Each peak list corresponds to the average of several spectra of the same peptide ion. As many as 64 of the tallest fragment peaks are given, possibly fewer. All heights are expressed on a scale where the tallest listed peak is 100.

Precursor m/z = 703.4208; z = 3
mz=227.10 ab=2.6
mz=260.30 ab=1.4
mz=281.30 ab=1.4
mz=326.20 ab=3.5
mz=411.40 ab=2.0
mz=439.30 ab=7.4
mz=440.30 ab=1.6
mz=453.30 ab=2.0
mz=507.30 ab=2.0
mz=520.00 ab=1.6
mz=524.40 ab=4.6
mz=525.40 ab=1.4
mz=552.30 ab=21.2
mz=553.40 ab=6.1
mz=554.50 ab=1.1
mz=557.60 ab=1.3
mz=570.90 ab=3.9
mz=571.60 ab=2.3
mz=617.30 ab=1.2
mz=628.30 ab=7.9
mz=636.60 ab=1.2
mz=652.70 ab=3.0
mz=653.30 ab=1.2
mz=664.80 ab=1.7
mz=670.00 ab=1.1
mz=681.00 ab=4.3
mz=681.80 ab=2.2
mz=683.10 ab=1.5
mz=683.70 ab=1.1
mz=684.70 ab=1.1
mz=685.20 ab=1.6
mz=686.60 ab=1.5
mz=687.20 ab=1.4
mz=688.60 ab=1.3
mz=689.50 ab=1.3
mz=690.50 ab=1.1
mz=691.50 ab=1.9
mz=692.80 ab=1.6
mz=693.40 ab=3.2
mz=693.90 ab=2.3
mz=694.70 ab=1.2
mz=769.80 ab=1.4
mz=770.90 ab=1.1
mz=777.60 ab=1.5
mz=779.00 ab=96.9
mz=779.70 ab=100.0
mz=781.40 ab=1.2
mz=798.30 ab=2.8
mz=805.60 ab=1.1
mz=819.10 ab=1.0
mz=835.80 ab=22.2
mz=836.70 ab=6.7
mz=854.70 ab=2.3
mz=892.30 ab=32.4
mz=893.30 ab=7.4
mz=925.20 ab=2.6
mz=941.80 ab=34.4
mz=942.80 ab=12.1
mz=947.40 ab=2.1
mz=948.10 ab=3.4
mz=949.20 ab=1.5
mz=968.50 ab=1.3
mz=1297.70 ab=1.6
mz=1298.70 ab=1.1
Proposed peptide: LLVLLPVGYPSRGATVPDLK, probability 0.99
Modified residues: none; Formula: C99H166N24O26; Intensity explained: 55%; From protein: Iodotyrosine deiodinase 1 (Iyd, Q5BK17); Taxon: Rattus norvegicus; Residues whose order the peaks leave open: P6-V7, G8-Y9, P10-D18, L19-K20
Peak assignments:
mz=227.10 ab=2.6 assignment=b2
mz=260.30 ab=1.4 assignment=n/a
mz=281.30 ab=1.4 assignment=n/a
mz=326.20 ab=3.5 assignment=b3
mz=411.40 ab=2.0 assignment=n/a
mz=439.30 ab=7.4 assignment=b4
mz=440.30 ab=1.6 assignment=b4 iso1
mz=453.30 ab=2.0 assignment=n/a
mz=507.30 ab=2.0 assignment=n/a
mz=520.00 ab=1.6 assignment=n/a
mz=524.40 ab=4.6 assignment=n/a
mz=525.40 ab=1.4 assignment=n/a
mz=552.30 ab=21.2 assignment=b5
mz=553.40 ab=6.1 assignment=b5 iso1
mz=554.50 ab=1.1 assignment=n/a
mz=557.60 ab=1.3 assignment=n/a
mz=570.90 ab=3.9 assignment=y11²⁺
mz=571.60 ab=2.3 assignment=n/a
mz=617.30 ab=1.2 assignment=n/a
mz=628.30 ab=7.9 assignment=y18³⁺
mz=636.60 ab=1.2 assignment=n/a
mz=652.70 ab=3.0 assignment=n/a
mz=653.30 ab=1.2 assignment=n/a
mz=664.80 ab=1.7 assignment=n/a
mz=670.00 ab=1.1 assignment=n/a
mz=681.00 ab=4.3 assignment=y13²⁺
mz=681.80 ab=2.2 assignment=n/a
mz=683.10 ab=1.5 assignment=n/a
mz=683.70 ab=1.1 assignment=n/a
mz=684.70 ab=1.1 assignment=n/a
mz=685.20 ab=1.6 assignment=n/a
mz=686.60 ab=1.5 assignment=n/a
mz=687.20 ab=1.4 assignment=n/a
mz=688.60 ab=1.3 assignment=n/a
mz=689.50 ab=1.3 assignment=n/a
mz=690.50 ab=1.1 assignment=n/a
mz=691.50 ab=1.9 assignment=n/a
mz=692.80 ab=1.6 assignment=n/a
mz=693.40 ab=3.2 assignment=n/a
mz=693.90 ab=2.3 assignment=n/a
mz=694.70 ab=1.2 assignment=n/a
mz=769.80 ab=1.4 assignment=n/a
mz=770.90 ab=1.1 assignment=n/a
mz=777.60 ab=1.5 assignment=n/a
mz=779.00 ab=96.9 assignment=y15²⁺
mz=779.70 ab=100.0 assignment=n/a
mz=781.40 ab=1.2 assignment=n/a
mz=798.30 ab=2.8 assignment=n/a
mz=805.60 ab=1.1 assignment=n/a
mz=819.10 ab=1.0 assignment=n/a
mz=835.80 ab=22.2 assignment=y16²⁺
mz=836.70 ab=6.7 assignment=n/a
mz=854.70 ab=2.3 assignment=n/a
mz=892.30 ab=32.4 assignment=y17²⁺
mz=893.30 ab=7.4 assignment=n/a
mz=925.20 ab=2.6 assignment=b18²⁺
mz=941.80 ab=34.4 assignment=y18²⁺
mz=942.80 ab=12.1 assignment=n/a
mz=947.40 ab=2.1 assignment=n/a
mz=948.10 ab=3.4 assignment=n/a
mz=949.20 ab=1.5 assignment=n/a
mz=968.50 ab=1.3 assignment=n/a
mz=1297.70 ab=1.6 assignment=n/a
mz=1298.70 ab=1.1 assignment=n/a

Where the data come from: Sample from Rattus norvegicus. The data were collected using CID fragmentation. Expect fragment mass errors of up to 0.5 m/z.